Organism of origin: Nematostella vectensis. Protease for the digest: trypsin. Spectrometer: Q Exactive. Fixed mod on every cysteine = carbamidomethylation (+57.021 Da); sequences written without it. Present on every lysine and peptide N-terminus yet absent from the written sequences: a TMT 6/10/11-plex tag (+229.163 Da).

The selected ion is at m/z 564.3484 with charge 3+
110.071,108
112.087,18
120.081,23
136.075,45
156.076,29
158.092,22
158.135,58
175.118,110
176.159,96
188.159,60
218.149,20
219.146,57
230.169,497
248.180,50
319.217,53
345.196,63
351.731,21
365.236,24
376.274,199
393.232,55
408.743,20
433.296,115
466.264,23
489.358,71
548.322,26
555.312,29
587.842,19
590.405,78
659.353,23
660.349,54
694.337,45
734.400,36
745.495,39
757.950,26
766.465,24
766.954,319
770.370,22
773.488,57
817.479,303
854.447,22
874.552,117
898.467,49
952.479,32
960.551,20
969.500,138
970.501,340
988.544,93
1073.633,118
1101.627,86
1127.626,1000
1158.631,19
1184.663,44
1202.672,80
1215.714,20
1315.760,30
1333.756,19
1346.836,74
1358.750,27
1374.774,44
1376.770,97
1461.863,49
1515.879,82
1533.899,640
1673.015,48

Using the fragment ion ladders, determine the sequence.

In neutral form, the 3+ precursor at m/z 564.3484 has a mass of 1690.023 Da.

y-ion ladder, read starting at the C-terminus, from H2O plus a proton (19.018):
y1 376.274: +357.256 = K(+229.16)
y2 489.358: +113.084 = L/I
y3 590.405: +101.047 = T
y 874.552: +284.147 = perhaps F + H, or Q + R (order unknown)
y 1346.836: +472.284 = perhaps D + K(+229.16) (order unknown)
Delta mass, final y ion to intact peptide (MH+): 344.19 = D with the terminal +229.16

b-ion series, N-terminus onward, starting at 1.007 (a proton):
b1 345.196: +344.189 = D with the terminal +229.16
b3 817.479: +472.283 = perhaps D + K(+229.16) (order unknown)
b 988.544: +171.065 = perhaps G + N (order unknown)
b 1101.627: +113.083 = L/I
b 1202.672: +101.045 = T
b 1315.760: +113.088 = L/I
Subtracting water and the last b ion from MH+: 357.26 = K(+229.16)

That gives D[472.283 Da][171.065 Da]LTLK; these steps do not settle the rest. L = Leu or Ile.

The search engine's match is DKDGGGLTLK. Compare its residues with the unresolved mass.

472.283 = K[+229.1629]D (calculated 472.285)
171.065 = GGG (calculated 171.064)
The peptide's calculated mass is 1690.023 Da.

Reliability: 99%
Fragment ions:
230.169 whole tag
345.196 b1
351.731 b2^2+
376.274 y1
466.264 b5^2+
489.358 y2
590.405 y3
817.479 b3
874.552 y7
960.551 a6
988.544 b6
1073.633 a7
1101.627 b7
1184.663 b8-H2O
1202.672 b8
1315.760 b9
1346.836 y9